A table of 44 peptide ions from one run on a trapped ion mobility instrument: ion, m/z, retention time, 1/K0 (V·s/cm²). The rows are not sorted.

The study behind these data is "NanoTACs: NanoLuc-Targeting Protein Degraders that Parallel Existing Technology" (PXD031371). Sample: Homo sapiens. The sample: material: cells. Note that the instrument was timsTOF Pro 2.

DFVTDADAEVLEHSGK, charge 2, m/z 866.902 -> 1/K0 1.125, RT 83.0 min
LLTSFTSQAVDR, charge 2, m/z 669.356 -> 1/K0 0.945, RT 67.3 min
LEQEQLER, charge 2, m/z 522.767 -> 1/K0 0.827, RT 37.6 min
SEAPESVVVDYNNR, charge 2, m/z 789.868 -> 1/K0 0.999, RT 59.2 min
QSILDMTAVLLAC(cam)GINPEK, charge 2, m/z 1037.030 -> 1/K0 1.178, RT 113.6 min
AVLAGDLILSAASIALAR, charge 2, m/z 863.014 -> 1/K0 1.207, RT 114.1 min
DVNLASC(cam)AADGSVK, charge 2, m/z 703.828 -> 1/K0 0.950, RT 55.9 min
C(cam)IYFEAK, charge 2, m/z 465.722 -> 1/K0 0.801, RT 50.2 min
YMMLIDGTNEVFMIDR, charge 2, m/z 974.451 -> 1/K0 1.129, RT 105.2 min
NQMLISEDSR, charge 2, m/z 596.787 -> 1/K0 0.876, RT 47.0 min
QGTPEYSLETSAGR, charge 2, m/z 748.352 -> 1/K0 0.971, RT 51.9 min
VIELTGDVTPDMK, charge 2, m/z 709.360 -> 1/K0 0.959, RT 75.1 min
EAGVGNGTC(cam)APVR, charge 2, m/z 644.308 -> 1/K0 0.893, RT 38.2 min
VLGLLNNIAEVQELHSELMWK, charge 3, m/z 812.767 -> 1/K0 1.023, RT 108.0 min
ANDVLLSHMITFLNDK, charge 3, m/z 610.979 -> 1/K0 0.806, RT 102.2 min
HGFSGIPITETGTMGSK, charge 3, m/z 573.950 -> 1/K0 0.878, RT 66.5 min
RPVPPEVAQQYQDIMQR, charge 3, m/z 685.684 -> 1/K0 0.859, RT 74.5 min
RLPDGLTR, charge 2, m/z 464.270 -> 1/K0 0.793, RT 38.8 min
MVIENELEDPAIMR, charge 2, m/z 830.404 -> 1/K0 1.032, RT 89.7 min
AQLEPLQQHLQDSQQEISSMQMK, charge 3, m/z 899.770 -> 1/K0 0.963, RT 84.9 min
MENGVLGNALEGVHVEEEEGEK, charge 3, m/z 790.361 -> 1/K0 0.934, RT 83.1 min
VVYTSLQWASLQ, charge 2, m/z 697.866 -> 1/K0 0.964, RT 97.5 min
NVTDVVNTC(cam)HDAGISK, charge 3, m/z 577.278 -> 1/K0 0.830, RT 51.8 min
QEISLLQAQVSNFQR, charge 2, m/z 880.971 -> 1/K0 1.073, RT 87.9 min
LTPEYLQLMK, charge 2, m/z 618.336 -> 1/K0 0.902, RT 83.7 min
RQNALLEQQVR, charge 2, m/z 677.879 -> 1/K0 0.947, RT 40.2 min
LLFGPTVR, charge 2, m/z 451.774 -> 1/K0 0.780, RT 68.4 min
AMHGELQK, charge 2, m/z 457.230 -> 1/K0 0.802, RT 11.4 min
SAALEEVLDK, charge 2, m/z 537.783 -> 1/K0 0.822, RT 63.8 min
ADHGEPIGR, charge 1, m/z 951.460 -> 1/K0 1.327, RT 11.6 min
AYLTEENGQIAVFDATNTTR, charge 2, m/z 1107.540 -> 1/K0 1.144, RT 86.7 min
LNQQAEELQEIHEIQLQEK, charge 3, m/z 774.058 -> 1/K0 0.962, RT 76.9 min
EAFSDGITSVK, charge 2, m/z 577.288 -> 1/K0 0.903, RT 58.2 min
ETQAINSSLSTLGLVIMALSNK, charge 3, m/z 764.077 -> 1/K0 0.997, RT 117.2 min
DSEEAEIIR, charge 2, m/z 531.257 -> 1/K0 0.830, RT 49.0 min
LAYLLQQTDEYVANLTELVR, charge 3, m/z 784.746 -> 1/K0 1.002, RT 115.2 min
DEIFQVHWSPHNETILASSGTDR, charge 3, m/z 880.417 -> 1/K0 0.966, RT 88.1 min
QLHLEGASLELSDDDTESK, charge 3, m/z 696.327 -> 1/K0 0.869, RT 72.8 min
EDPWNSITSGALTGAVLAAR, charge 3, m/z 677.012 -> 1/K0 0.934, RT 105.3 min
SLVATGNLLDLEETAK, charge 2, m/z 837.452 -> 1/K0 1.066, RT 92.5 min
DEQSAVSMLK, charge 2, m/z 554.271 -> 1/K0 0.871, RT 57.2 min
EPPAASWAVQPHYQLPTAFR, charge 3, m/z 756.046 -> 1/K0 0.923, RT 91.4 min
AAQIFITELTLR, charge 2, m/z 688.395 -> 1/K0 0.960, RT 96.5 min
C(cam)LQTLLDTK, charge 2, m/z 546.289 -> 1/K0 0.888, RT 63.4 min